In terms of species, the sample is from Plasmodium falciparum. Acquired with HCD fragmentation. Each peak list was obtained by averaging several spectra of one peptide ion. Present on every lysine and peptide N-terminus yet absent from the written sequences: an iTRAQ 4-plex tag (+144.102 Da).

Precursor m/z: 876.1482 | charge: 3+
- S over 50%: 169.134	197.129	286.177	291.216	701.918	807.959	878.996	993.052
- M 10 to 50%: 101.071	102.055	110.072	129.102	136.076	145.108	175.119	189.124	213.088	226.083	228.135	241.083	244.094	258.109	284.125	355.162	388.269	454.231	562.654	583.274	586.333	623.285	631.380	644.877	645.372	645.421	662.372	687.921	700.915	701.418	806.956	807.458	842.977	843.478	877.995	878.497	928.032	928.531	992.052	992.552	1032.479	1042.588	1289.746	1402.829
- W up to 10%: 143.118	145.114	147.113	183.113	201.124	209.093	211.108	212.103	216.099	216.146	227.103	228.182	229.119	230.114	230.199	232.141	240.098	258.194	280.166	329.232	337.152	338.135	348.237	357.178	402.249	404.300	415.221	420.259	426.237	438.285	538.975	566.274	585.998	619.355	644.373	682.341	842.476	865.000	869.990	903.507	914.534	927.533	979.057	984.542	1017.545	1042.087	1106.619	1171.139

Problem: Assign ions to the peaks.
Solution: y2 +VA at 189.124; y3 +P at 286.177; y4 +E at 415.221; b1 +L at 258.194; b3 +KD at 645.421; b5 +EE at 903.507; b6 +N at 1017.545; b7 +K at 1289.746; b7^2 at 645.372; b8 +I at 1402.829; b8^2 at 701.918; b10^2 +PD at 807.959; b11^2 +A at 843.478; b12^2 +A at 878.996; b13^2 +V at 928.531; b14^2 +E at 993.052; b15^2 +V at 1042.588; b16^2 +Q at 1106.619; b17^2 +E at 1171.139; b12-H2O^2 at 869.990; b14-NH3^2 at 984.542; a1 at 230.199; int PV-CO at 169.134; int PV at 197.129; int VE-CO at 201.124; int EP-H2O at 209.093; int VE-H2O at 211.108; int PD at 213.088; int EN-CO at 216.099; int EN-H2O at 226.083; int EP at 227.103; int VQ at 228.135; int VE at 229.119; int QE-CO at 230.114; int QE-H2O at 240.098; int EN at 244.094; int QE at 258.109; int PDA at 284.125; int QEP-H2O at 337.152; int QEP at 355.162; int EVQ at 357.178; int VQEP at 454.231; int PDAAVE at 583.274; imm Q at 101.071; imm E at 102.055; cleaved tag at 145.108

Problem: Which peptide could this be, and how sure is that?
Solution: LKDEENKIPDAAVEVQEPVA (prob. 0.99)